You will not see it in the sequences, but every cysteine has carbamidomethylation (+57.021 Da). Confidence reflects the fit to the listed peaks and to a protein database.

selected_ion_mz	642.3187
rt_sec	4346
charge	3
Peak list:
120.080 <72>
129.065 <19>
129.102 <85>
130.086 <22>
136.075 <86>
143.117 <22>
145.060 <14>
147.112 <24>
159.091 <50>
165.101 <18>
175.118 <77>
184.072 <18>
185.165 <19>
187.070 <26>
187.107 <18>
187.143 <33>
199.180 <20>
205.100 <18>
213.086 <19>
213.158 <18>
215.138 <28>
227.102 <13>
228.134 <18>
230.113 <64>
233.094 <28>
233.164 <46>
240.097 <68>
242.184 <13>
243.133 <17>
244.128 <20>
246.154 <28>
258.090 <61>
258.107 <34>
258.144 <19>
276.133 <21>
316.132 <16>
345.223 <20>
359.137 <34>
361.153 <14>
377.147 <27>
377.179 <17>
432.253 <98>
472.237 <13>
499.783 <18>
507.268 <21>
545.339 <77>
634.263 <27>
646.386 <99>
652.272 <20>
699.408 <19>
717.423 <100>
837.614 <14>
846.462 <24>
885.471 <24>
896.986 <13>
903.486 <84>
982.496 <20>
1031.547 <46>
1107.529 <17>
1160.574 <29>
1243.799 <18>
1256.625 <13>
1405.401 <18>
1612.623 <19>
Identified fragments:
| m/z | ion |
|---|---|
| 175.12 | y1 +R |
| 246.15 | y2 +A |
| 345.22 | y3 +V |
| 432.25 | y4 +S |
| 545.34 | y5 +L |
| 646.39 | y6 +T |
| 717.42 | y7 +A |
| 846.46 | y8 +E |
| 903.49 | y9 +G |
| 1031.55 | y10 +Q |
| 1160.57 | y11 +E |
| 145.06 | b1 +[+43.0058]-T |
| 377.15 | b3 +MT |
| 652.27 | b5 +QF |
| 699.41 | y7-H2O |
| 885.47 | y9-H2O |
| 507.27 | y10-H2O 2+ |
| 258.09 | b2-H2O |
| 359.14 | b3-H2O |
| 634.26 | b5-H2O |
| 187.07 | int(GE) |
| 187.11 | int(SV) |
| 187.14 | int(TL-CO) |
| 205.10 | int(MT-CO) |
| 215.14 | int(TL) |
| 230.11 | int(TQ) |
| 233.09 | int(MT) |
| 240.10 | int(EQ-H2O) |
| 243.13 | int(LE) |
| 258.11 | int(EQ) |
| 258.14 | int(SVA) |
| 276.13 | int(QF) |
| 361.15 | int(MTQ) |
| 377.18 | int(TQF) |
| 120.08 | imm(F) |
Proposed sequence: [+43.0058]-TMTQFLEQGEATLSVAR
Confidence: 0.99
PTMs: carbamylation on the N-terminus | Formula: C81H133N23O29S | Mass error: -0.9 ppm | Backbone bonds with an ion: 14 of 16 | Measured neutral mass: 1923.934 Da | Order not fixed by the main ion series: M2-T3, Q4-F5

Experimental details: Sample from Homo sapiens. Sample conditions: clinical group: histologically normal; time: fetal; material: testis; extract: basic reversed-phase peptide fractionation; method: basic reversed-phase fractionation, LTQ Orbitrap Elite; fraction: 12. Protein digestion was performed with trypsin. MS2 fragmentation method: HCD.